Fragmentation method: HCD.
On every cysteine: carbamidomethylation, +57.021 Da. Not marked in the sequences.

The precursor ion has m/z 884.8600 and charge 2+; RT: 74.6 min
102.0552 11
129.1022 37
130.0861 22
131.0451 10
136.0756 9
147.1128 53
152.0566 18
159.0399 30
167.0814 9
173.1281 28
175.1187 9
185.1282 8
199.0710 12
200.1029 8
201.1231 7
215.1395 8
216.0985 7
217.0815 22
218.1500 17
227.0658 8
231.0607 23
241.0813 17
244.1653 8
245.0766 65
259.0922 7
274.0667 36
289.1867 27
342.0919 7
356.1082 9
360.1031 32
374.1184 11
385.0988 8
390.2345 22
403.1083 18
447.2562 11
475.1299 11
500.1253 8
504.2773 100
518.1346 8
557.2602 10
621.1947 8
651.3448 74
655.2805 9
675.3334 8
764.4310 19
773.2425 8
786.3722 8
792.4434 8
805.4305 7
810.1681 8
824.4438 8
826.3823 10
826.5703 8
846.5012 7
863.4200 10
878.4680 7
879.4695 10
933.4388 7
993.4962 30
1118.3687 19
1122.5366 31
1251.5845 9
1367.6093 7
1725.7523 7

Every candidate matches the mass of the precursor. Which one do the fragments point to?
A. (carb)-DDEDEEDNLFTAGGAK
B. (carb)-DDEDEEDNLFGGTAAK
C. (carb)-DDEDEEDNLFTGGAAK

B
Matches (b and y ions) = 14 for A, 17 for B and 15 for C.

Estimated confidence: near certain
Ions assigned:
y_6	504.2773
y_7	651.3448
internal DE	245.0766
y_1	147.1128
y_1-H2O	129.1022
b_2	274.0667
internal DED	360.1031
y_11	1122.5366
y_10	993.4962
b_1	159.0399
y_3	289.1867
internal DE-CO	217.0815
y_1-NH3	130.0861
y_4	390.2345
b_9	1118.3687
y_8	764.4310
b_3	403.1083
internal EE-H2O	241.0813
y_2	218.1500
y_5	447.2562
immonium E	102.0552
internal EDE	374.1184
a_1	131.0451
y_12	1251.5845
internal EDE-H2O	356.1082
internal DE-H2O	227.0658
b_4	518.1346
b_3-H2O	385.0988
b_4-H2O	500.1253
internal DED-H2O	342.0919
y_2-NH3	201.1231
internal EE	259.0922
y_9	878.4680
internal GGT	216.0985